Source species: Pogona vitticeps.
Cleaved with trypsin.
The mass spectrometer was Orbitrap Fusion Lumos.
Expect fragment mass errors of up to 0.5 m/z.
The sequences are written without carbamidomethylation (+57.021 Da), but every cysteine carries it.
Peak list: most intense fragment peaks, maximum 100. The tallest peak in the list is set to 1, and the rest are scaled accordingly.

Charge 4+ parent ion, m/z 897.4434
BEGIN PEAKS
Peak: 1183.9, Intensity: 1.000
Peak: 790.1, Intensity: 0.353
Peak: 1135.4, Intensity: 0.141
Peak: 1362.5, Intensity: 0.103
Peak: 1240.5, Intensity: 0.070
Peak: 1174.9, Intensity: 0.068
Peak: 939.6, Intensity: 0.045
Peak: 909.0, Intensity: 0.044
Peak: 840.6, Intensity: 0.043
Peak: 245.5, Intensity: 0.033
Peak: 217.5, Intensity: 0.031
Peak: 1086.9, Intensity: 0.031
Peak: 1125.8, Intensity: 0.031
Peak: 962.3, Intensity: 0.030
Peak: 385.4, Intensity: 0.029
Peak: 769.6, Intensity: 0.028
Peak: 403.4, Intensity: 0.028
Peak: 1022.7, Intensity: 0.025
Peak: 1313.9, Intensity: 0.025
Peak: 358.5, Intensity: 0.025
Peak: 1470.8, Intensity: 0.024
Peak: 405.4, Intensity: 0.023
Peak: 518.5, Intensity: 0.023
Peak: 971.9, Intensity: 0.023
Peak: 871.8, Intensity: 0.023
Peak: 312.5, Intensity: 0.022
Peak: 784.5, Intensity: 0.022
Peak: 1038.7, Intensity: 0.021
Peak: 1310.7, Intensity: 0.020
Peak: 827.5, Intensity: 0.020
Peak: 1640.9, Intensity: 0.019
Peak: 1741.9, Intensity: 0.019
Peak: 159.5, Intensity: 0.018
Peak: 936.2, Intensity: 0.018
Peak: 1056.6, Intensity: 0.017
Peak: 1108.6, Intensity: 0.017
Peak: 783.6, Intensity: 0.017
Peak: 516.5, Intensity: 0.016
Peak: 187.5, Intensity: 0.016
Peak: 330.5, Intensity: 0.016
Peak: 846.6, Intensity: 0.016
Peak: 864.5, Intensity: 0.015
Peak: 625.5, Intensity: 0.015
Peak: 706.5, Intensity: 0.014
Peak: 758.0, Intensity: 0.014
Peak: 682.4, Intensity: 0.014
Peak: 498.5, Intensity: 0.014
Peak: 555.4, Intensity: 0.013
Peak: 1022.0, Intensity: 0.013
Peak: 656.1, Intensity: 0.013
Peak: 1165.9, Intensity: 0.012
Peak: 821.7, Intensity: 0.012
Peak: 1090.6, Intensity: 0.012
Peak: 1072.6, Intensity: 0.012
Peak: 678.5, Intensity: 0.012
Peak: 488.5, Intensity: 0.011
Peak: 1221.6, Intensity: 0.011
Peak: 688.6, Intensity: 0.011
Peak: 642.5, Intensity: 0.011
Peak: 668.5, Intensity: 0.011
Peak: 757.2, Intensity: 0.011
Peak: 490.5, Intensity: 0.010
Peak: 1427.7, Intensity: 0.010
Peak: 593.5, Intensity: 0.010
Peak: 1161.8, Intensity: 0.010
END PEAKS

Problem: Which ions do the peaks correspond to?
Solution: 312.5 = y2+; 403.4 = b4+; 769.6 = y6+; 840.6 = y7+; 871.8 = y16++; 939.6 = y8+; 971.9 = y18++; 1038.7 = y9+; 1086.9 = y20++; 1125.8 = y10+; 1135.4 = y21++; 1174.9 = y22-H2O++; 1183.9 = y22++; 1240.5 = y23++; 1313.9 = y24++; 1362.5 = y25++; 1470.8 = y13+

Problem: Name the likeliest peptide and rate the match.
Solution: SVSEISTCPFLPPETAETGLCKGSVVASQIEHR
Est. probability: 0.99
Competing matches: n/a

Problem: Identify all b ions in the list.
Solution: b4.

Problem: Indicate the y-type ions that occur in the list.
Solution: y2, y6, y7, y8, y9, y10, y13, y16, y18, y20, y21, y22, y23, y24 and y25.

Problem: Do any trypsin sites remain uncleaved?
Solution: 1, located after K22.